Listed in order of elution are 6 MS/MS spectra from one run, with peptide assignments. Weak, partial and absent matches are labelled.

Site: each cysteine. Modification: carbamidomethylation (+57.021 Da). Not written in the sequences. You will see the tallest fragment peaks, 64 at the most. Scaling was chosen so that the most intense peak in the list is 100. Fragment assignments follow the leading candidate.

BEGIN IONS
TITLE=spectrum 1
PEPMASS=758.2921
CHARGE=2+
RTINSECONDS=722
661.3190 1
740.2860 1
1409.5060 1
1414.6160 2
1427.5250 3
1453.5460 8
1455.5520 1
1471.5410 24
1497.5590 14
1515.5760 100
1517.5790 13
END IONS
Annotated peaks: 661.3190 y7, 1515.5760 p
Likeliest peptide: LEAEETEGATDAAR with an iron(III) ion in place of three protons (+52.911 Da) (unlocalised) [about even, 40%]
Measured neutral mass: 1514.570 Da

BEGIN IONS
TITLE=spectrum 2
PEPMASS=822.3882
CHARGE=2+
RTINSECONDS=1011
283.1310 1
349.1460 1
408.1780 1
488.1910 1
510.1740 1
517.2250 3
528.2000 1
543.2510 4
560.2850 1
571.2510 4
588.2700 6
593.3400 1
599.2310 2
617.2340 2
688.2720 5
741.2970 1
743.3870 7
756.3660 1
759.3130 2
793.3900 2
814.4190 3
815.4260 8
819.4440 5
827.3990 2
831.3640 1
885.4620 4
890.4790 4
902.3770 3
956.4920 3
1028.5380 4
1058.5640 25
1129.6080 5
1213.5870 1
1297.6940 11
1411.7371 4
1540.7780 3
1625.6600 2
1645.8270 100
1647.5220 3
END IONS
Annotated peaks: 743.3870 y7, 814.4190 y8 +A, 885.4620 y9 +A, 956.4920 y10 +A, 1213.5870 y13 +DAA, 617.2340 b6, 688.2720 b7 +A, 759.3130 b8 +A, 599.2310 b6-H2O, 741.2970 b8-H2O
Likeliest peptide: EAETDAAAAAPAAVEEK [highly likely, 90%]
Calculated mass: 1642.7686 Da
Protein match: PH domain-containing protein (PDIGIT_LOCUS1095, A0A9W4U303)
Residues: 52-68
Measured neutral mass: 1642.762 Da
Peptide ends: one end was not made by the enzyme

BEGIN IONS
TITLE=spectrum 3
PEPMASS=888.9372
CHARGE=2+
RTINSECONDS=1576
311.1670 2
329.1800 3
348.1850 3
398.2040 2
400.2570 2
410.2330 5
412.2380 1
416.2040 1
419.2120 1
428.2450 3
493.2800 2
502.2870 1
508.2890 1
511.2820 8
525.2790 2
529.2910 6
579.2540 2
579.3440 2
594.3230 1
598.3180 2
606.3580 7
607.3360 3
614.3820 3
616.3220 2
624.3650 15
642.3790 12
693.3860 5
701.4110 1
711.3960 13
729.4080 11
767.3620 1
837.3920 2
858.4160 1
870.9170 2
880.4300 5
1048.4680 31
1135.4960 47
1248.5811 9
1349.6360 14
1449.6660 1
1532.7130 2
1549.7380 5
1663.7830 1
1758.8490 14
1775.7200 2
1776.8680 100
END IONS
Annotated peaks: 348.1850 y4, 579.2540 y6 +CA, 1048.4680 y11, 1135.4960 y12 +S, 1248.5811 y13 +I, 1349.6360 y14 +T, 1549.7380 y16 +TV, 1663.7830 y17 +N, 329.1800 b3 +INT, 428.2450 b4 +V, 529.2910 b5 +T, 642.3790 b6 +I, 729.4080 b7 +S, 1532.7130 y16-NH3, 311.1670 b3-H2O, 410.2330 b4-H2O, 511.2820 b5-H2O, 624.3650 b6-H2O, 711.3960 b7-H2O, 614.3820 a6, 701.4110 a7, 880.4300 p-NH3++, 1776.8680 p
Likeliest peptide: INTVTISPDGSLCASGGK [almost certain, 99%]
Calculated mass: 1775.8724 Da
Protein match: Guanine nucleotide-binding protein subunit beta-like protein (PDIGIT_LOCUS3301, A0A9W4U5K9)
Residues: 195-212
Measured neutral mass: 1775.860 Da
Peptide ends: one end was not made by the enzyme

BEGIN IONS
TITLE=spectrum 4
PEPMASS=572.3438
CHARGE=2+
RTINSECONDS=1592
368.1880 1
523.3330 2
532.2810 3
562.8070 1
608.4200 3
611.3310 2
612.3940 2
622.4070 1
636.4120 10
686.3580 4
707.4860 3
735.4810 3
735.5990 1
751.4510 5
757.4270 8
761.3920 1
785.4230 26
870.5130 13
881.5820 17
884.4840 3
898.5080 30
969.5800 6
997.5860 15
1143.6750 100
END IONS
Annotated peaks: 612.3940 y6, 881.5820 y8 +LR, 532.2810 b4, 686.3580 b6 +PG, 785.4230 b7 +V, 898.5080 b8 +I, 997.5860 b9 +V, 611.3310 b5-H2O, 757.4270 a7, 870.5130 a8, 969.5800 a9, 1143.6750 p
Likeliest peptide: FDLRPGVIVK [almost certain, 99%]
Calculated mass: 1142.6812 Da
Protein match: S-adenosylmethionine synthase (PDIGIT_LOCUS8269, A0A9W4UFV8)
Residues: 349-358
Measured neutral mass: 1142.673 Da
Peptide ends: one end was not made by the enzyme

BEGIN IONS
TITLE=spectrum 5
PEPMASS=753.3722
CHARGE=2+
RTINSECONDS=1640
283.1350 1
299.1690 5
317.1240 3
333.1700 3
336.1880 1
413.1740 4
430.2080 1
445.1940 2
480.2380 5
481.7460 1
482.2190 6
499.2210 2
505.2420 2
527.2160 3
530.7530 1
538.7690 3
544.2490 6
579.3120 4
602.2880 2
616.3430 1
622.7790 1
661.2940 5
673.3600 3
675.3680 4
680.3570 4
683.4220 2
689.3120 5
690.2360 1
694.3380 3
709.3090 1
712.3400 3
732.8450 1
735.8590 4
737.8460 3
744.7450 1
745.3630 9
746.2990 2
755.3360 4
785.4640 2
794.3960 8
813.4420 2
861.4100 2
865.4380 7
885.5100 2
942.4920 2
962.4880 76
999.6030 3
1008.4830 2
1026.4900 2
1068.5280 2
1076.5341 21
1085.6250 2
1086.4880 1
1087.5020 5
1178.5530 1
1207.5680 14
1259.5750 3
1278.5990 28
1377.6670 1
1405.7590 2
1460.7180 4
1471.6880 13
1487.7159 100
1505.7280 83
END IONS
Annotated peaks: 333.1700 y3 +DAK, 480.2380 y4 +F, 579.3120 y5 +V, 680.3570 y6 +T, 794.3960 y7 +N, 865.4380 y8 +A, 962.4880 y9 +P, 481.7460 y9++, 1076.5341 y10 +N, 538.7690 y10++, 1207.5680 y11 +M, 1278.5990 y12 +A, 1377.6670 y13 +V, 299.1690 b3 +QVA, 430.2080 b4 +M, 544.2490 b5 +N, 712.3400 b7 +PA, 1026.4900 b10 +NTV, 527.2160 b5-NH3, 694.3380 b7-H2O, 1008.4830 b10-H2O, 1505.7280 p, 317.1240 internal AMN
Likeliest peptide: QVAMNPANTVFDAK [almost certain, 99%]
Calculated mass: 1504.7344 Da
Protein match: Heat shock protein 70 (PDIGIT_LOCUS3499, A0A9W4XRU6)
Residues: 56-69
Measured neutral mass: 1504.730 Da
Peptide ends: one end was not made by the enzyme

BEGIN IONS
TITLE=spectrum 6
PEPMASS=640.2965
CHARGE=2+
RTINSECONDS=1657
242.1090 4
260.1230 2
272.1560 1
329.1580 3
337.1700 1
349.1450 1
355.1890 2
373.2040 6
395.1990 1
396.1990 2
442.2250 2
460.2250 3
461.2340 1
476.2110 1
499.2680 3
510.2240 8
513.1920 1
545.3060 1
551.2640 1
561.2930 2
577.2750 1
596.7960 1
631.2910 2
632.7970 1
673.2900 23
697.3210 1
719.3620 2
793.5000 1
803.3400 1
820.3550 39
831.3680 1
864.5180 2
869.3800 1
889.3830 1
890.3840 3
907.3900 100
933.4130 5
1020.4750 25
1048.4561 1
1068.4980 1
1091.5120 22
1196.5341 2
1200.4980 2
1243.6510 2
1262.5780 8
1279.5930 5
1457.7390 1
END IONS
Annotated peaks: 395.1990 y3 +GYR, 510.2240 y4 +D, 673.2900 y5 +Y, 820.3550 y6 +F, 907.3900 y7 +S, 1020.4750 y8 +L, 1091.5120 y9 +A, 260.1230 b3 +STA, 373.2040 b4 +L, 803.3400 y6-NH3, 889.3830 y7-H2O, 242.1090 b3-H2O, 355.1890 b4-H2O, 442.2250 b5-H2O, 631.2910 p-H2O++, 1279.5930 p, 513.1920 internal SFYD
Likeliest peptide: STALSFYDGYR [almost certain, 99%]
Calculated mass: 1278.5881 Da
Protein match: 6-phosphogluconate dehydrogenase, decarboxylating (PDIGIT_LOCUS8259, A0A9W4XRT0)
Residues: 427-437
Measured neutral mass: 1278.578 Da
Peptide ends: one end was not made by the enzyme

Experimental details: The material is from Periconia digitata. Sample details: strain: Y3 (CNCM I-4278); material: mycelium. Peptides were produced with trypsin as the protease. Tandem mass spectra were obtained on timsTOF Pro.